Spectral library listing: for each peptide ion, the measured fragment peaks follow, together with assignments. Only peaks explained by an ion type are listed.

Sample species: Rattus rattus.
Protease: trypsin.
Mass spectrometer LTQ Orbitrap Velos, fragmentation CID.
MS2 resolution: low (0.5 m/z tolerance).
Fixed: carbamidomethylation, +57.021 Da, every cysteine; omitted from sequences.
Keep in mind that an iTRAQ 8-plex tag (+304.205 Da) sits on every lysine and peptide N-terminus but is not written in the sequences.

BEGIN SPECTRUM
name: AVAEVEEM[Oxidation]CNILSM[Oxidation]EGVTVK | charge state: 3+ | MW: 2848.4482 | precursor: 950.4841
# peak_mz;int;annotation
376.36;9;b1
451.39;77;y1
452.37;11;y1 iso1
475.37;13;b2
546.40;10;b3
550.42;28;y2
633.47;6;y3-H2O
651.52;95;y3
652.50;17;y3 iso1
675.54;10;b4
750.70;15;y4
751.81;7;y4 iso1
774.61;33;b5
775.55;12;b5 iso1
784.12;100;b11++
807.64;39;y5
808.66;11;y5 iso1
840.73;11;b12++
884.36;32;b13++
903.62;21;b6
904.65;10;b6 iso1
1021.90;16;b15++
1032.69;16;b7
1033.65;8;b7 iso1
1050.74;22;b16++
1083.73;16;y7
1100.34;47;b17++
1150.87;16;b18++
1170.67;38;y8
1171.71;14;y8 iso1
1179.66;20;b8
1180.67;10;b8 iso1
1191.36;71;b19-H2O++
1283.77;19;y9
1284.73;7;y9 iso1
1339.61;9;b9
1566.67;30;b11
1567.69;20;b11 iso1
1679.81;42;b12
1680.80;34;b12 iso1
1766.79;11;b13
1767.90;9;b13 iso1
END SPECTRUM
Estimated probability: 0.99

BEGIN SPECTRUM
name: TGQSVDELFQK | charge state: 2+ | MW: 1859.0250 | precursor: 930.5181
# peak_mz;int;annotation
406.39;8;b1
451.36;33;y1
452.34;6;y1 iso1
561.44;6;y2-H2O
562.42;15;y2-NH3
579.50;8;y2
591.44;22;b3
660.36;10;b4-H2O
678.35;13;b4
726.51;21;y3
727.50;4;y3 iso1
749.51;7;a5
777.56;13;b5
839.69;17;y4
840.80;5;y4 iso1
874.50;9;b6-H2O
892.57;100;b6
893.58;17;b6 iso1
950.65;15;y5-H2O
968.64;49;y5
969.65;19;y5 iso1
1021.60;35;b7
1022.60;10;b7 iso1
1083.65;28;y6
1084.72;11;y6 iso1
1134.73;31;b8
1135.67;13;b8 iso1
1182.72;10;y7
1251.78;6;y8-H2O
1263.66;5;b9-H2O
1264.72;6;b9-NH3
1269.79;19;y8
1270.78;8;y8 iso1
1281.74;20;b9
1282.67;16;b9 iso1
1380.80;5;y9-NH3
1409.72;26;b10
1410.71;15;b10 iso1
1454.76;30;y10
1455.73;15;y10 iso1
END SPECTRUM
Estimated probability: 0.99

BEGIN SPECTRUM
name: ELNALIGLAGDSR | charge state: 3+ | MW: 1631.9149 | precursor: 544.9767
# peak_mz;int;annotation
262.18;7;y2
366.86;4;b4++
377.20;7;y3
423.33;12;b5++
434.23;66;y4 or b1
451.34;3;y9++
479.77;13;b6++
487.23;2;y5-H2O
505.23;20;y5
506.33;4;y5 iso1
508.36;20;b7++
564.94;43;b8++
600.48;100;y12++ or b9++
618.34;7;y6
619.39;2;y6 iso1
629.01;11;b10++
657.36;4;y7-H2O
658.46;1;y7-H2O iso1
675.39;24;y7
676.41;6;y7 iso1
686.61;3;b11++
732.46;8;b4
733.56;1;b4 iso1
788.52;4;y8
789.53;1;y8 iso1
845.56;14;b5
846.53;2;b5 iso1
958.57;3;b6
959.68;1;b6 iso1
1015.62;17;b7
1016.61;5;b7 iso1
END SPECTRUM
Estimated probability: 0.99

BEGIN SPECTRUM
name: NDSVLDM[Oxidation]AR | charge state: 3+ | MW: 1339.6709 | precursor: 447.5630
# peak_mz;int;annotation
158.14;21;y1-NH3
175.12;10;y1
311.33;42;y5++
351.83;38;b4-H2O++ or y6-H2O++
361.02;18;y6++ or b4++
419.45;7;b1
508.18;50;y4
534.32;10;b2
603.44;24;b3-H2O
604.37;4;b3-H2O iso1
621.36;100;y5 or b3
720.50;49;y6 or b4
807.59;5;y7
END SPECTRUM
Estimated probability: 0.99